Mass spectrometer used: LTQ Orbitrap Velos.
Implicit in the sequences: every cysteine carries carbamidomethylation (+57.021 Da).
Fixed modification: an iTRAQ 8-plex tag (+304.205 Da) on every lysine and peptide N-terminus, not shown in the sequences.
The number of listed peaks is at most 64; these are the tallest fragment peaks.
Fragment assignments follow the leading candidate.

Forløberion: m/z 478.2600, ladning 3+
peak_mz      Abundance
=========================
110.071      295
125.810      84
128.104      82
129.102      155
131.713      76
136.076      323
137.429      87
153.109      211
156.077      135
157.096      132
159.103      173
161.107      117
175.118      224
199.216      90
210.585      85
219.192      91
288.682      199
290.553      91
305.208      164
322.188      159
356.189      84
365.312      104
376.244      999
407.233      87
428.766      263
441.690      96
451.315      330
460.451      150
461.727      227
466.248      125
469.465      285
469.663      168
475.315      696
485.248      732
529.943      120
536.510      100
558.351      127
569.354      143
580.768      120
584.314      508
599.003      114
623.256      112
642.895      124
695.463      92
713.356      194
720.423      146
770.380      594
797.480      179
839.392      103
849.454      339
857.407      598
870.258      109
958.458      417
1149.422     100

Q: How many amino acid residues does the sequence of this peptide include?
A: Residue count: 10.

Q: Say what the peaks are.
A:
  376.244 b1
  485.248 y3
  475.315 b2
  857.407 y7
  770.380 y6
  584.314 y4
  958.458 y8
  849.454 b6
  136.076 immonium Y
  175.118 y1
  713.356 y5
  305.208 cleaved tag
  322.188 y2
  720.423 b5
  558.351 b3-H2O
  839.392 y7-H2O

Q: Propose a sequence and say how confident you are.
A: AVTSGEVYFR [0.99]

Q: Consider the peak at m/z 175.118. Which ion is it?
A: The peak at m/z 175.118 is y1: the last residue (R), charge 1+.

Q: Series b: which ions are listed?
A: b1, b2, b5 and b6.